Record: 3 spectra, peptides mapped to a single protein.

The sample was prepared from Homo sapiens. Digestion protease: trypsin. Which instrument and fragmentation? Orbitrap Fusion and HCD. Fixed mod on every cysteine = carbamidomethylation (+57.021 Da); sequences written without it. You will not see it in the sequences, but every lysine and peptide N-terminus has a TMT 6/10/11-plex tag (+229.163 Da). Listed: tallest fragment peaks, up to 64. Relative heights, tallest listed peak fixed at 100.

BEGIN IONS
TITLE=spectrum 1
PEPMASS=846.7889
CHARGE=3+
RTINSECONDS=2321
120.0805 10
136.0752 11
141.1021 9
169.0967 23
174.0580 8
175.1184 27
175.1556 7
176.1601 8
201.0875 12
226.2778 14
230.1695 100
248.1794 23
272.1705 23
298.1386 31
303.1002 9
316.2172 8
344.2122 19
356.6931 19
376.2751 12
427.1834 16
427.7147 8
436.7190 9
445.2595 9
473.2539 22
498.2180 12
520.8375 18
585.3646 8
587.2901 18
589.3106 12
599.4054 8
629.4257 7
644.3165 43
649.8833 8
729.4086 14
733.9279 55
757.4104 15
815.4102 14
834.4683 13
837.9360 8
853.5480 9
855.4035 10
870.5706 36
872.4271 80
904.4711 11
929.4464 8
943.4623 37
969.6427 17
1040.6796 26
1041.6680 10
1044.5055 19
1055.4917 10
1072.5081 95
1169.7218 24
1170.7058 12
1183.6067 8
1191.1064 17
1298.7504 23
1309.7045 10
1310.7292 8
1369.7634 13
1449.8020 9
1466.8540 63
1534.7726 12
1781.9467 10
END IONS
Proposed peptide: NENGIDAEPAEEAVIQKPR
Conf.: very high, 99%
Other candidates: n/a
Fragment ions:
141.1021	internal PA-CO
169.0967	internal PA
175.1184	y1
201.0875	internal AE
230.1695	whole tag
272.1705	y2
298.1386	internal AEP
316.2172	a1
344.2122	b1
427.1834	internal EPAE
445.2595	a2
473.2539	b2
498.2180	internal PAEEA
520.8375	y7++
585.3646	y8++
587.2901	b3
599.4054	internal IQK
629.4257	y3
644.3165	b4
649.8833	y9++
729.4086	a5
733.9279	y11++
757.4104	b5
853.5480	y5-NH3
855.4035	b6-NH3
870.5706	y5
872.4271	b6
943.4623	b7
969.6427	y6
1040.6796	y7
1044.5055	a8
1055.4917	b8-NH3
1072.5081	b8
1169.7218	y8
1298.7504	y9
1449.8020	y11-NH3
1466.8540	y11
1781.9467	y14

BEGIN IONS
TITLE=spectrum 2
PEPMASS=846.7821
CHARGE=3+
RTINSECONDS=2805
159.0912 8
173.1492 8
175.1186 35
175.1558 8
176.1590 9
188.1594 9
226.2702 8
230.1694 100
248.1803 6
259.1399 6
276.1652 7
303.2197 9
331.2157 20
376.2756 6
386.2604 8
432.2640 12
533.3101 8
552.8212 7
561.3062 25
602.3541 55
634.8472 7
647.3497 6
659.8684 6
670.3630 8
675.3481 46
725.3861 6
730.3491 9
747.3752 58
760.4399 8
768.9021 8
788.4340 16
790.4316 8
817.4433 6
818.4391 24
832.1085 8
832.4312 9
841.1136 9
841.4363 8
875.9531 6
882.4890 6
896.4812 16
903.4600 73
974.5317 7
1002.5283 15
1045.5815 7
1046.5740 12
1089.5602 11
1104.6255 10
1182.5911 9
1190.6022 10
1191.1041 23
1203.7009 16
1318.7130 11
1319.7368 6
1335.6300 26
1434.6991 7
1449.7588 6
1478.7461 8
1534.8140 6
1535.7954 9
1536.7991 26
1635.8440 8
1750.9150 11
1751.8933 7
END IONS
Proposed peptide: TTENIDVSMDVKPSWTTR
Conf.: very high, 99%
Other candidates: n/a
Fragment ions:
159.0912	immonium W
175.1186	y1
230.1694	whole tag
259.1399	y2-NH3
276.1652	y2
303.2197	a1
331.2157	b1
432.2640	b2
533.3101	a3
552.8212	y7++
561.3062	b3
602.3541	y8++
647.3497	a4
659.8684	y9++
675.3481	b4
725.3861	y10++
730.3491	y6-NH3
747.3752	y6
760.4399	a5
768.9021	y11++
788.4340	b5
818.4391	y12++
875.9531	y13++
896.4812	b12++
903.4600	b6
974.5317	a7
1002.5283	b7
1089.5602	b8
1104.6255	y7
1203.7009	y8
1318.7130	y9
1335.6300	b10
1434.6991	b11
1449.7588	y10
1536.7991	y11

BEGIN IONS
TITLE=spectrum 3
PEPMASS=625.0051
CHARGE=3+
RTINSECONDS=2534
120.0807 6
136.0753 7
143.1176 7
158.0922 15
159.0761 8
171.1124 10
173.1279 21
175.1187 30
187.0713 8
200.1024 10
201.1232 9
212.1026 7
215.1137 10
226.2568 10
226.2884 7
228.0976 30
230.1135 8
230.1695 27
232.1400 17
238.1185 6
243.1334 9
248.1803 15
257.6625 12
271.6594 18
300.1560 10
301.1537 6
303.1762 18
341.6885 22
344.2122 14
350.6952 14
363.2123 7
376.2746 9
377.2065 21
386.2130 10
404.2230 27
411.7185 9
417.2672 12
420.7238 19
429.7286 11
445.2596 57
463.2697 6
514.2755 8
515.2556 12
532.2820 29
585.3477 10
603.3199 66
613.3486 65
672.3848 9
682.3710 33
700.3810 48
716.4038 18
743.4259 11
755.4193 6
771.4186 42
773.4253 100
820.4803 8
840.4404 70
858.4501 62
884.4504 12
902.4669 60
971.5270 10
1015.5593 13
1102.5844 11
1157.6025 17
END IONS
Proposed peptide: NTPASASLEGLAQTAGR
Conf.: very high, 99%
Other candidates: n/a
Fragment ions:
143.1176	internal GL-CO
158.0922	y1-NH3
159.0761	internal AS
171.1124	internal GL
173.1279	internal SL-CO
175.1187	y1
187.0713	internal EG
200.1024	internal AQ
201.1232	internal SL
212.1026	internal QT-H2O
215.1137	y2-NH3
230.1135	internal QT
230.1695	whole tag
232.1400	y2
243.1334	internal LE
300.1560	internal LEG
303.1762	y3
344.2122	b1
386.2130	y4-H2O
404.2230	y4
417.2672	a2
445.2596	b2
514.2755	y5-H2O
515.2556	y5-NH3
532.2820	y5
603.3199	y6
613.3486	b4
672.3848	a5
682.3710	b5-H2O
700.3810	b5
716.4038	y7
743.4259	a6
755.4193	y8-H2O
771.4186	b6
773.4253	y8
840.4404	b7-H2O
858.4501	b7
884.4504	y9-H2O
902.4669	y9
971.5270	b8
1015.5593	y10
1102.5844	y11
1157.6025	b10

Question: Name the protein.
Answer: Transmembrane protein 237 (TMEM237, Q96Q45).

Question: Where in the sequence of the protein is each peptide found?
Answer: NTPASASLEGLAQTAGR (43-59), NENGIDAEPAEEAVIQKPR (110-128), TTENIDVSMDVKPSWTTR (198-215).

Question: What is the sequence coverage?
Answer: 54 of 408 residues; coverage 13%.